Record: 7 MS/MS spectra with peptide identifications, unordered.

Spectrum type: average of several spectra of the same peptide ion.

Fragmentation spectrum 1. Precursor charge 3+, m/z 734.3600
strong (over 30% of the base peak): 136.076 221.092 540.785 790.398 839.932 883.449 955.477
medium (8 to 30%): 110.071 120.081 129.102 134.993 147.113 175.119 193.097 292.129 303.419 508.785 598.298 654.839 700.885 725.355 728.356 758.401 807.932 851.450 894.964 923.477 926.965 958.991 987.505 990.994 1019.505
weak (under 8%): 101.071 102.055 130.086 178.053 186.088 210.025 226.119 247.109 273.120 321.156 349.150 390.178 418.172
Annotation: y1 +R = 175.12, y9++ = 540.79, y10++ +D = 598.30, y11++ +I = 654.84, y14++ +N(deam)GV = 790.40, y15++ +V = 839.93, y16++ +S = 883.45, y17++ +S = 926.97, y18++ +G = 955.48, y19++ +A = 990.99, y20++ +G = 1019.51, b2 +YG = 221.09, b3 +A = 292.13, b4 +G = 349.15, y9-CH4SO++ = 508.79, y14-CH4SO++ = 758.40, y15-CH4SO++ = 807.93, y16-CH4SO++ = 851.45, y17-CH4SO++ = 894.96, y18-CH4SO++ = 923.48, y19-CH4SO++ = 958.99, y20-CH4SO++ = 987.51, b5-H2O = 418.17, a2 = 193.10, a4 = 321.16, parent-H2O+++ = 728.36, internal GAG = 186.09, internal GAGS = 273.12, Y immonium = 136.08
Leading candidate: YGAGSSVN(deam)GVIDTRYGALM(ox)PR, probability 99%
Elemental formula: C94H149N27O32S | Stretches of unproven order: N8-V10, T13-P20

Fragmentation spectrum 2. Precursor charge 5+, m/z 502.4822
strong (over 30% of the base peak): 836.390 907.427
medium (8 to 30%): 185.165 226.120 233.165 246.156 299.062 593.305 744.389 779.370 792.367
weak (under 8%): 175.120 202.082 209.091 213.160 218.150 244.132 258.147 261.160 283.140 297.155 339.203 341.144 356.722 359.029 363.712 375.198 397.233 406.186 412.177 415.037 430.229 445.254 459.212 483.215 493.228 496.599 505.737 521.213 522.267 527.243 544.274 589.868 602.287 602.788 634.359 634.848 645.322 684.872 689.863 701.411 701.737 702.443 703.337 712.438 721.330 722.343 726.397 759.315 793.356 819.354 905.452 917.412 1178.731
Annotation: y6 = 712.44, y6++ = 356.72, y10 = 1178.73, y10++ = 589.87, y12++ +PK = 702.44, y19+++ = 701.41, b6 = 703.34, y2-NH3 = 258.15, y19+++ isotope = 701.74
Leading candidate: YDKPQAVDSTPKPQLKPQLVQK, probability 90%
Elemental formula: C113H186N30O34 | Stretches of unproven order: Y1-K3, P4-A6, V7-T10, P11-K12, P13-K16, P17-K22

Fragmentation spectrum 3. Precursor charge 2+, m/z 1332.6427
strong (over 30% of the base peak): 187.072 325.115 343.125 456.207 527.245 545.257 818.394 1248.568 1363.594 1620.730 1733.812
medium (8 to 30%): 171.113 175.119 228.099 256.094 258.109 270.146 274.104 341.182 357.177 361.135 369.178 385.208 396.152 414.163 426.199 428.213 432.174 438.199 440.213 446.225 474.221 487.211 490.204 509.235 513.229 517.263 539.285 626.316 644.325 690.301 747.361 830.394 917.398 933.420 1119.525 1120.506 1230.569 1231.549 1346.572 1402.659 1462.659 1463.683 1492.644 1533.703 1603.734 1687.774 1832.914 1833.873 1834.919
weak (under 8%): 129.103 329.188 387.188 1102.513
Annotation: y17 = 1834.92, b2 +DA = 187.07, b3 +S = 274.10, b4 +S = 361.14, b5 +I = 474.22, b6 +A = 545.26, b7 +V = 644.33, b9 +GE = 830.39, y1-H2O = 129.10, b3-H2O = 256.09, b4-H2O = 343.13, b5-H2O = 456.21, b6-H2O = 527.25, b7-H2O = 626.32, a5 = 446.23, a6 = 517.26, internal AVGE = 357.18, internal VGEV = 385.21, internal VDAT = 387.19
Leading candidate: DASSIAVGEVISAVDESVDATRC(cam)QGK, probability 90%
Elemental formula: C108H182N32O44S | Stretches of unproven order: D1-A2, G8-E9, V10-K26

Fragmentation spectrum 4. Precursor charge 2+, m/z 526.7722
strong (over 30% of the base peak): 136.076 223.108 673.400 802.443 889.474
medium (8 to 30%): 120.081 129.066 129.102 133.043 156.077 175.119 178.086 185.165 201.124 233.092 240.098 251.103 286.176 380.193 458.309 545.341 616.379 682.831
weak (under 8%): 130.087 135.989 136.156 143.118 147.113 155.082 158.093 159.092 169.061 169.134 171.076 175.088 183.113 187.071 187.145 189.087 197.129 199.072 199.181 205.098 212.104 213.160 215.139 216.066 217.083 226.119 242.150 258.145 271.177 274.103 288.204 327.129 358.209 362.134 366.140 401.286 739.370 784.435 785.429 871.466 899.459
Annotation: y1 +R = 175.12, y2 +L = 288.20, y3 +L = 401.29, y4 +G = 458.31, y5 +S = 545.34, y6 +A = 616.38, y7 +G = 673.40, y8 +E = 802.44, y9 +S = 889.47, b2 +YS = 251.10, y1-NH3 = 158.09, y2-NH3 = 271.18, y8-H2O = 784.44, y9-H2O = 871.47, b2-H2O = 233.09, b3-H2O = 362.13, a2 = 223.11, internal GA = 129.07, internal EG-H2O = 169.06, internal EG = 187.07, internal SE-CO = 189.09, internal SE-H2O = 199.07, internal SE = 217.08, internal SGL = 258.15, internal SEG = 274.10, Y immonium = 136.08, y8-H2O isotope = 785.43
Leading candidate: YSEGASGLLR, probability 99%
Elemental formula: C45H73N13O16 | Stretches of unproven order: none

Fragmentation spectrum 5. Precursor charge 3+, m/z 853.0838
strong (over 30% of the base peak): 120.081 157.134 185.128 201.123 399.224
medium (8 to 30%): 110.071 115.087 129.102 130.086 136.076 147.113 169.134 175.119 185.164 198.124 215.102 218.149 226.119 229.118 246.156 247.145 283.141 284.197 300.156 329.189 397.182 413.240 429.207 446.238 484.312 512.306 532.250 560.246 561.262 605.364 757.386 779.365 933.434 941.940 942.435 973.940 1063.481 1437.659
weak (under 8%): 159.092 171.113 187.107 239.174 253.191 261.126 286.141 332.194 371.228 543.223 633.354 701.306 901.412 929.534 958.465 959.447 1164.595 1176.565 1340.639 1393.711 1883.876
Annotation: y1 +K = 147.11, y2 +A = 218.15, y3 +N = 332.19, y4 +N = 446.24, y7 +PVD(na) = 779.37, y18++ = 973.94, b2 +AL = 185.13, b3 +V = 284.20, b4 +D = 399.22, b5 +I = 512.31, y1-H2O = 129.10, y1-NH3 = 130.09, y2-NH3 = 201.12, y4-NH3 = 429.21, y11-CH4SO = 1063.48, y12-CH4SO = 1176.57, y18-CH4SO++ = 941.94, a2 = 157.13, a4 = 371.23, a5 = 484.31, internal VD-CO = 187.11, internal PQ-CO = 198.12, internal VD = 215.10, internal PQ = 226.12, internal DI = 229.12, internal LM(ox) = 261.13, internal PQG = 283.14, internal PQGN = 397.18, internal PQGNY = 560.25, F immonium = 120.08, Y immonium = 136.08, y18-CH4SO++ isotope = 942.44
Leading candidate: ALVDIVPQGNYFLM(ox)GGSPVDNNAK with a sodium ion in place of a proton (+21.982 Da) (unlocalised), probability 90%

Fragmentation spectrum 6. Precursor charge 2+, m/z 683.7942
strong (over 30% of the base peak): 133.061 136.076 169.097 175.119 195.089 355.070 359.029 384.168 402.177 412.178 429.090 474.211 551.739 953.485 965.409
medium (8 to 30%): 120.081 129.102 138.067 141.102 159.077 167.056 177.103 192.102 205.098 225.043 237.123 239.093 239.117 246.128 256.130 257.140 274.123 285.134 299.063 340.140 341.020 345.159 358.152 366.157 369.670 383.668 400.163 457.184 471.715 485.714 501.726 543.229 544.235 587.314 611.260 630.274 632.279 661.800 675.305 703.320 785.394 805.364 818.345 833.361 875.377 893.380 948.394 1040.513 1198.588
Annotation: y1 +N = 133.06, y4 +HGF = 474.21, y6 +GT = 632.28, y7 +A = 703.32, y8 +D = 818.35, y9 +F = 965.41, y10++ +H = 551.74, b3 +YTH = 402.18, b8 = 893.38, b10++ +HG = 544.24, y4-NH3 = 457.18, y9-NH3 = 948.39, y10-NH3++ = 543.23, b3-H2O = 384.17, b8-H2O = 875.38, a2 = 237.12, internal HFD = 400.16, F immonium = 120.08, Y immonium = 136.08
Leading candidate: YTHFDAGTHGFN, probability 99%
Elemental formula: C62H79N17O19 | Stretches of unproven order: Y1-T2, G7-T8, H9-G10

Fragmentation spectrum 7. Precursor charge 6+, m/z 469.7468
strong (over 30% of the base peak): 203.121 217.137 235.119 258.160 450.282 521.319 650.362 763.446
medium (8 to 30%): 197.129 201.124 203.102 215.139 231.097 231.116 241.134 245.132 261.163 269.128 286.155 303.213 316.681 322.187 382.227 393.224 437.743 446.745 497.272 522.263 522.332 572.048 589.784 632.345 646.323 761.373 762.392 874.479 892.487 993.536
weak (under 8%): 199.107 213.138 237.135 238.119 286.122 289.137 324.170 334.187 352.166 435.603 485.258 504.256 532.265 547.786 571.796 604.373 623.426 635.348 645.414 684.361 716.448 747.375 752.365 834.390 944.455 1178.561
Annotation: y2 +RK = 303.21, y3 +F = 450.28, y4 +A = 521.32, y4++ = 261.16, y5 +E = 650.36, y6 +L = 763.45, y6++ = 382.23, y7 +E = 892.49, y7++ = 446.75, y8 +T = 993.54, y8++ = 497.27, b2 +WV = 286.16, y5-H2O++ = 316.68, y7-H2O = 874.48, y7-H2O++ = 437.74, a2 = 258.16, internal IT-H2O = 197.13, internal VT = 201.12, internal TE-CO = 203.10, internal VM-CO = 203.12, internal IT = 215.14, internal MI-CO = 217.14, internal TE = 231.10, internal VM = 231.12, internal PH = 235.12, internal HV = 237.14, internal MI = 245.13, internal PHV = 334.19, internal VTHF = 485.26, internal EAFR = 504.26
Leading candidate: WVMIPHVTHFDKTDITELEAFRK, probability 90%
Elemental formula: C130H197N33O35S | Stretches of unproven order: W1-V2, M3-I15, R22-K23

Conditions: The material is from Escherichia coli. The fragmentation method was HCD.